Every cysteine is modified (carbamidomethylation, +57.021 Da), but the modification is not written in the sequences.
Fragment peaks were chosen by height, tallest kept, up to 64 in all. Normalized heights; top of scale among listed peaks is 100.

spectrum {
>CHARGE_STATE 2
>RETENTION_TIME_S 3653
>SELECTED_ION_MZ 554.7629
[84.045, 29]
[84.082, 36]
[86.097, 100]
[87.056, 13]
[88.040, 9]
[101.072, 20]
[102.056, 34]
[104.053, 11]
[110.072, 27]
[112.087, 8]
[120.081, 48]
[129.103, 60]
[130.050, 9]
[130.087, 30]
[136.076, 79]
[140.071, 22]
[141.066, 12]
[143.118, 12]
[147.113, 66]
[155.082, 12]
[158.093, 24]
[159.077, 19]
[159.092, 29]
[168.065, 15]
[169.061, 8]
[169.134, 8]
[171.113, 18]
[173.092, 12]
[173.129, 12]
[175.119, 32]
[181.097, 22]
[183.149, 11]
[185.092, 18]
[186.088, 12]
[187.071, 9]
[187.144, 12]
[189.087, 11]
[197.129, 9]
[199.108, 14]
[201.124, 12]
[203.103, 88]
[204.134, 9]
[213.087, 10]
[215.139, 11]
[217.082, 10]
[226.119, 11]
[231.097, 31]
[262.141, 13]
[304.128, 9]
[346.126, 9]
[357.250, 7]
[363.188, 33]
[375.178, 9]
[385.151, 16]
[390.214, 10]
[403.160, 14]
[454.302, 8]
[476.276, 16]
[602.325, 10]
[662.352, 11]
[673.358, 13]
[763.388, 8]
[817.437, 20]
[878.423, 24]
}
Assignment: TEDTWITDK
Chance of being right: 0.99
Formula: C48H73N11O19
Precursor error: +2.5 ppm
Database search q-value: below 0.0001
Organism: Caenorhabditis elegans
Neutral mass: 1107.511 Da
Residues the ladder does not order: T1-E2
Marked peaks: 147.113 -> y1; 262.141 -> y2; 363.188 -> y3; 476.276 -> y4; 662.352 -> y5; 763.388 -> y6; 878.423 -> y7; 231.097 -> b2; 346.126 -> b3; 129.103 -> y1-H2O; 130.087 -> y1-NH3; 213.087 -> b2-H2O; 203.103 -> a2; 385.151 -> DTW-H2O internal; 403.160 -> DTW internal; 84.045 -> immonium E-H2O; 84.082 -> immonium K-NH3; 86.097 -> immonium L/I; 88.040 -> immonium D; 102.056 -> immonium E; 159.092 -> immonium W

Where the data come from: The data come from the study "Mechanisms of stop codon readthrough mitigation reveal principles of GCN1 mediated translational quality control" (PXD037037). Species in the dataset: Caenorhabditis elegans and Homo sapiens. The peptides result from digestion with trypsin. Instrument = Q Exactive HF; fragmentation = HCD.